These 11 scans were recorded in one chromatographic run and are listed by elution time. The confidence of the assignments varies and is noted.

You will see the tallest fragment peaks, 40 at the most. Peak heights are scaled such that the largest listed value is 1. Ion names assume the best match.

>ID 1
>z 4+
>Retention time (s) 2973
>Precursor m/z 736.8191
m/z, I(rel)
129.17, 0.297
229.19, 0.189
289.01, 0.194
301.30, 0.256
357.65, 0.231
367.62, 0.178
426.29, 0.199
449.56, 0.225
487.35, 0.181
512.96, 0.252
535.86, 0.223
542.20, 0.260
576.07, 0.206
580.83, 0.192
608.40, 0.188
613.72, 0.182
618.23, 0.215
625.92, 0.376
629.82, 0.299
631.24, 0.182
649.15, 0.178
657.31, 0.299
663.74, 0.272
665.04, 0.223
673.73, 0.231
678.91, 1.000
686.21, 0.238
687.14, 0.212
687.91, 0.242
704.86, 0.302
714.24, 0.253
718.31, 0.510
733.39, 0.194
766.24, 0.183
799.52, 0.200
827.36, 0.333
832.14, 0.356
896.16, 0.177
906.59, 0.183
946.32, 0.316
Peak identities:
y2 289.01
b2 301.30
b6(2+) 357.65
y5 631.24
b5 657.31
b6 or b13(2+) 714.24
y6 718.31
b7 827.36
y7 832.14
y8 946.32
Possible sequences: {"YHQNNGIINNDGSNNNDNNNSNNNNR": 0.90}

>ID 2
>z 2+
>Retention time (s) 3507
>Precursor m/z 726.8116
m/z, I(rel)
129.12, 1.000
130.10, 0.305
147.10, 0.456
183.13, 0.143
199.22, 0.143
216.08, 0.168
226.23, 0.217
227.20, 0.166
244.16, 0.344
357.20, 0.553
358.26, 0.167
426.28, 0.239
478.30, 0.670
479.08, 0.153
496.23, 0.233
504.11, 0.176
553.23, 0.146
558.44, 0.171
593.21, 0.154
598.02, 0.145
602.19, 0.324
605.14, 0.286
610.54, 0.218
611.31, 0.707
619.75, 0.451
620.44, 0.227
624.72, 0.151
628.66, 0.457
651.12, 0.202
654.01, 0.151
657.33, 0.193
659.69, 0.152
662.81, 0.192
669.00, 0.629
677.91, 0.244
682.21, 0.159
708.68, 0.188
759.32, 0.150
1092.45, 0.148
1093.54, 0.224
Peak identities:
y1-H2O 129.12
y1 147.10
a2 216.08
b2-H2O 226.23
b2 244.16
y3 357.20
y3+i 358.26
y4-H3PO4 426.28
y5-H3PO4 593.21
y11(2+) or b12-H3PO4(2+) 605.14
b12(2+) or y12-H2O(2+) 654.01
b7-H2O 657.33
y12(2+) 662.81
precursor-H3PO4(2+) 677.91
Possible sequences: {"KDGTSSVSS[+79.9663]S[+79.9663]PIK": 0.30, "KDGTSSVS[+79.9663]SS[+79.9663]PIK": 0.20, "KDGTSS[+79.9663]VSSS[+79.9663]PIK": 0.10, "KDGTS[+79.9663]SVSSS[+79.9663]PIK": 0.10}
These differ only in where the modification sits.

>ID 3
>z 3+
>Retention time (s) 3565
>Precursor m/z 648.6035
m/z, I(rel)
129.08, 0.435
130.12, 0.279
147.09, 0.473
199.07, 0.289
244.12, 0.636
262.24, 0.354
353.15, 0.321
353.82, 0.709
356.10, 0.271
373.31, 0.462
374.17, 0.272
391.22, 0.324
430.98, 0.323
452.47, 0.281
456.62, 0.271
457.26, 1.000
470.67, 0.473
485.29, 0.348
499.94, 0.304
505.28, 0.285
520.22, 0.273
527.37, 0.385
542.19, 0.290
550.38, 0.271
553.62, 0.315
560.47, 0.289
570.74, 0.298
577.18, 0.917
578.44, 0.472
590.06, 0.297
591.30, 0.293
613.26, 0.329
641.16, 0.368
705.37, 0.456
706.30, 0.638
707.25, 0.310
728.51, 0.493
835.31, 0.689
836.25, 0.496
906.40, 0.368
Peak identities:
y1-H2O 129.08
y1 147.09
y2 262.24
y6(2+) 353.82
y3 391.22
b9-H3PO4(2+) 470.67
b4 485.29
y4 520.22
b5 542.19
b11-H3PO4(2+) 570.74
y5 577.18
b6 613.26
y6 706.30
y6+i 707.25
b14-H3PO4(2+) or b7 728.51
y7 835.31
y8 906.40
Possible sequences: {"KNEIGADT[+79.9663]EAEEGEEDK": 0.99}

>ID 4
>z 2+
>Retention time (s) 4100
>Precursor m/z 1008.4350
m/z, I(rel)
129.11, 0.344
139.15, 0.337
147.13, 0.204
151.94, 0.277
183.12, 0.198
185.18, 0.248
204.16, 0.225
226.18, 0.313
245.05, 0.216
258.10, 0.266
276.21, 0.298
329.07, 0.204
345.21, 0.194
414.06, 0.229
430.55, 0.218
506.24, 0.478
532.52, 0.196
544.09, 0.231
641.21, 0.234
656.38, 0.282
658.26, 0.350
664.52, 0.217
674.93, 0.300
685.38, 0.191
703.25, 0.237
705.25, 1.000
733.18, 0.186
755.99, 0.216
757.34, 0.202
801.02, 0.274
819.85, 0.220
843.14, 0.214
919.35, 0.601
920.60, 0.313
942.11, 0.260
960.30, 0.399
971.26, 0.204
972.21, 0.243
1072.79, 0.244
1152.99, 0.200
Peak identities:
y1-H2O 129.11
y1 147.13
b2-H2O 226.18
y2-H2O 258.10
y2 276.21
b3 345.21
y4 506.24
b11(2+) 656.38
b6-H3PO4 658.26
y6 705.25
b6 or b13(2+) 755.99
y8 919.35
Possible sequences: {"KDTDS[+79.9663]ENNITIAQDDEK": 0.65, "KDT[+79.9663]DSENNITIAQDDEK": 0.20}
These differ only in where the modification sits.

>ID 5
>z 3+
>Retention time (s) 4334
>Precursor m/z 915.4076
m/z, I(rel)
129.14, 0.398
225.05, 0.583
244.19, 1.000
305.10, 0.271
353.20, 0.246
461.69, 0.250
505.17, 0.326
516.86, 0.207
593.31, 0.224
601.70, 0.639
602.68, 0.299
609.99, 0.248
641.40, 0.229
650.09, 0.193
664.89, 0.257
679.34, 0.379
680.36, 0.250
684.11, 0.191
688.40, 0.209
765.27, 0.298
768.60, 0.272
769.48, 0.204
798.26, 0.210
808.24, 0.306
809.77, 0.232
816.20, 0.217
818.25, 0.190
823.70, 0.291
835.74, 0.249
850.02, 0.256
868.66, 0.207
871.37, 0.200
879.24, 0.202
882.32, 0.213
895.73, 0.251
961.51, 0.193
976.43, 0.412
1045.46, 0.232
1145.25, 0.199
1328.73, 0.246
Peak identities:
y1-H2O 129.14
b2 225.05
y2 244.19
b3 353.20
y5 505.17
y14-H3PO4(2+) 664.89
y7 679.34
y23(3+) 798.26
y24-H3PO4(3+) 808.24
b16-H3PO4(2+) 835.74
y19-H3PO4(2+) 961.51
y10 976.43
y11-H3PO4 1045.46
y14-H3PO4 1328.73
Possible sequences: {"HSQLASTSHTTS[+79.9663]PSVS[+79.9663]PSISSSSSPK": 0.25, "HSQLASTS[+79.9663]HTTSPSVS[+79.9663]PSISSSSSPK": 0.15, "HSQLAS[+79.9663]TSHTTSPSVS[+79.9663]PSISSSSSPK": 0.10, "HSQLASTSHT[+79.9663]TSPSVS[+79.9663]PSISSSSSPK": 0.10}
These differ only in where the modification sits.

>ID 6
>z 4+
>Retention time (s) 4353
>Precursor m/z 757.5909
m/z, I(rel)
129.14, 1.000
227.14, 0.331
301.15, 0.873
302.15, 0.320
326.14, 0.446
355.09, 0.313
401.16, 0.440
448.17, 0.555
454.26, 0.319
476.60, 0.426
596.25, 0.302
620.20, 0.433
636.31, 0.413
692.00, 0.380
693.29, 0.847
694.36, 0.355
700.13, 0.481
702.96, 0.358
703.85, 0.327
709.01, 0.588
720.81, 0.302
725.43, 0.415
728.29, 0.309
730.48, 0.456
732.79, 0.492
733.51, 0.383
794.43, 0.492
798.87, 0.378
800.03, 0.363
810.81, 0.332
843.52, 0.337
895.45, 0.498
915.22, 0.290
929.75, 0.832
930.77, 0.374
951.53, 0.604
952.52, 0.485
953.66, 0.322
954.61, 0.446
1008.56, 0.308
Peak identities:
y1-H2O 129.14
b2 301.15
b3 448.17
y6 596.25
y7 693.29
y7+i 694.36
precursor-H3PO4(4+) 732.79
y8 794.43
y9 895.45
a8 915.22
y10 1008.56
Possible sequences: {"YHFPSSSHSHSNS[+79.9663]QNELLTTPSSSSTK": 0.15, "YHFPS[+79.9663]SSHSHSNSQNELLTTPSSSSTK": 0.15, "YHFPSSSHSHS[+79.9663]NSQNELLTTPSSSSTK": 0.15, "YHFPSSS[+79.9663]HSHSNSQNELLTTPSSSSTK": 0.15}
These differ only in where the modification sits.

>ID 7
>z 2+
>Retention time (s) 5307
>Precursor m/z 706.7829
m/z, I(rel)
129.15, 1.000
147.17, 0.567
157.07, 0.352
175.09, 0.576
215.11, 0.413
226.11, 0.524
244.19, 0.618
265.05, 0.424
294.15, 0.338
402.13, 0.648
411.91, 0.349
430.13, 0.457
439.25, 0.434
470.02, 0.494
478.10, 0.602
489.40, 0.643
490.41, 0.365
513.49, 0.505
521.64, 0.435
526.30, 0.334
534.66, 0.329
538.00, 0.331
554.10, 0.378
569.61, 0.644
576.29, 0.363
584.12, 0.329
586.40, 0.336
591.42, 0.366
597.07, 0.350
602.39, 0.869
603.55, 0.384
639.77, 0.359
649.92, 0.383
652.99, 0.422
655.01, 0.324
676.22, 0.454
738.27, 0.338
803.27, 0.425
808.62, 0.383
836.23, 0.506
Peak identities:
b2-H3PO4 or y1-H2O 157.07
y1 175.09
b3-H3PO4 244.19
y3 402.13
y4 489.40
y5 602.39
y5+i 603.55
y7 803.27
Possible sequences: {"SS[+79.9663]SS[+79.9663]TSNLSLNR": 0.20, "S[+79.9663]SSS[+79.9663]TSNLSLNR": 0.15, "S[+79.9663]SSST[+79.9663]SNLSLNR": 0.10, "SS[+79.9663]SST[+79.9663]SNLSLNR": 0.10}
These differ only in where the modification sits.

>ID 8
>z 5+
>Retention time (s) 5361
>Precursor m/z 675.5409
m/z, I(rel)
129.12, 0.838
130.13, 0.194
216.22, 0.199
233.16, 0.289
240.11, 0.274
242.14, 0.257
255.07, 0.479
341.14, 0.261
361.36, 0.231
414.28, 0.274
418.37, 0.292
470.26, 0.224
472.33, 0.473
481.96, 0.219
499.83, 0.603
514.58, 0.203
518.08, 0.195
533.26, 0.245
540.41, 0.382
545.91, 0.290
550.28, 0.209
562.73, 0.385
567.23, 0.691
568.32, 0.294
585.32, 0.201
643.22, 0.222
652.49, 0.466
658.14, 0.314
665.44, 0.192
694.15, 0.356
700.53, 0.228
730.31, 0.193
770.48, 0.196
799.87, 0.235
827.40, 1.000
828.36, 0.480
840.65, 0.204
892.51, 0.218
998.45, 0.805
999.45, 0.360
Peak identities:
b2-NH3 240.11
b3-NH3 341.14
y7(2+) 414.28
y4 470.26
y5-NH3 or y10(2+) 550.28
y5 567.23
y5+i 568.32
b5-NH3 585.32
y6 730.31
y7 827.40
y7+i 828.36
Possible sequences: {"QQTFPHNLT[+79.9663]NLSRENLSTLGSKPYPGHTR": 0.25, "QQTFPHNLTNLS[+79.9663]RENLSTLGSKPYPGHTR": 0.25, "QQTFPHNLTNLSRENLS[+79.9663]TLGSKPYPGHTR": 0.15, "QQT[+79.9663]FPHNLTNLSRENLSTLGSKPYPGHTR": 0.10}
These differ only in where the modification sits.

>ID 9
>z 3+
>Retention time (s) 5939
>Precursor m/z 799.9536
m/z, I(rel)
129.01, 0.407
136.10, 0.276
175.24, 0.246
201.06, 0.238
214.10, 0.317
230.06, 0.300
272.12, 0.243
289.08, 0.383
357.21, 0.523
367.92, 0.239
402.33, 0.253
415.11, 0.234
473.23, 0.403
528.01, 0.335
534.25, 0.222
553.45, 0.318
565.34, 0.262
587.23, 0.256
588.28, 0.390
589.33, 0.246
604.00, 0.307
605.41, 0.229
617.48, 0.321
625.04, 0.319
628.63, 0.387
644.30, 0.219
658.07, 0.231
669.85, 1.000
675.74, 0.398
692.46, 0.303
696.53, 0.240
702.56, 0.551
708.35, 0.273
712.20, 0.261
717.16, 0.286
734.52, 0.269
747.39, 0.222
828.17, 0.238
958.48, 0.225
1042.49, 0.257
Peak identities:
y1 175.24
b2 201.06
y2-NH3 272.12
y2 289.08
y3 402.33
y4 473.23
y5 588.28
b12-H3PO4(2+) 658.07
b7 828.17
Possible sequences: {"LSDDDS[+79.9663]DIENDNDS[+79.9663]DDAINR": 0.65, "LS[+79.9663]DDDSDIENDNDS[+79.9663]DDAINR": 0.20}
These differ only in where the modification sits.

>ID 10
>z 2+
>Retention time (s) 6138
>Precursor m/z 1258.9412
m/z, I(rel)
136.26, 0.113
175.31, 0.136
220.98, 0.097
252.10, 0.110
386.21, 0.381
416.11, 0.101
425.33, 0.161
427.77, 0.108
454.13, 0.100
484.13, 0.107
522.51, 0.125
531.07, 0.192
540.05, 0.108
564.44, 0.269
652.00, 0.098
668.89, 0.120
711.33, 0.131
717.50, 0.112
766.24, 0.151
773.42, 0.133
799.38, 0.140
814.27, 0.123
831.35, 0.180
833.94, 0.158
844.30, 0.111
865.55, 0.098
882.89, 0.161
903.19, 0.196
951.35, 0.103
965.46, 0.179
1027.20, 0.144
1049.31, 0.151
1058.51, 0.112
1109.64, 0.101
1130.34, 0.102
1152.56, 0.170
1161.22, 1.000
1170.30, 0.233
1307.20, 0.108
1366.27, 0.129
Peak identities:
imm. Y 136.26
y1 175.31
b2 220.98
y3 386.21
b5 540.05
y11-H2O(2+) 717.50
y6 766.24
y13-H3PO4(2+) 799.38
y7-H3PO4 831.35
y14-H3PO4(2+) 882.89
b8 951.35
y9-H3PO4 1109.64
Possible sequences: {"GYGDFDS[+79.9663]EDEDYDYGRS[+79.9663]PNR": 0.90}

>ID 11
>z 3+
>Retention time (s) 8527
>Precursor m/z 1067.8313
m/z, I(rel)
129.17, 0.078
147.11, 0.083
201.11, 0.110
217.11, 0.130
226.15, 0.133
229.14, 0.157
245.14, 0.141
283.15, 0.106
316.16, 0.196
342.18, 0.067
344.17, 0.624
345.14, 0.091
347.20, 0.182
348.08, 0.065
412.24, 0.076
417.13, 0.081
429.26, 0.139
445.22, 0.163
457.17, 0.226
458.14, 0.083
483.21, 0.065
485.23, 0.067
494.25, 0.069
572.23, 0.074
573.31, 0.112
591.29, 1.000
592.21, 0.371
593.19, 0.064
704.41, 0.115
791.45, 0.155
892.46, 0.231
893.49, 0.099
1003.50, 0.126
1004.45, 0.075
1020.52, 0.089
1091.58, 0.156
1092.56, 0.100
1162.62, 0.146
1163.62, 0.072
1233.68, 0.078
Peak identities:
y1-H2O 129.17
y1 147.11
a2 201.11
b2 229.14
a3 316.16
b3 344.17
y3 347.20
a4 429.26
b4 457.17
b4+i 458.14
y4 494.25
y5-H2O 573.31
y5 591.29
y5+i 592.21
y6 704.41
y7 791.45
y8 892.46
y8+i 893.49
y9-NH3 1003.50
y9-NH3+i 1004.45
y9 1020.52
y10 1091.58
y10+i 1092.56
y11 1162.62
y11+i 1163.62
y12 1233.68
Possible sequences: {"IDDLLDWDGPKS[+79.9663]DTDTTAAAQTSLPFAEK": 0.40, "IDDLLDWDGPKSDT[+79.9663]DTTAAAQTSLPFAEK": 0.25, "IDDLLDWDGPKSDTDT[+79.9663]TAAAQTSLPFAEK": 0.20, "IDDLLDWDGPKSDTDTT[+79.9663]AAAQTSLPFAEK": 0.15}
These differ only in where the modification sits.

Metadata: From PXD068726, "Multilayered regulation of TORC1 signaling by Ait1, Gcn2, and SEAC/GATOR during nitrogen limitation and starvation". The biological material was derived from Saccharomyces cerevisiae. The proteins underwent trypsin digestion. Instrument used: Orbitrap Fusion Lumos. Fragments were measured at unit resolution, so match them within 0.5 m/z.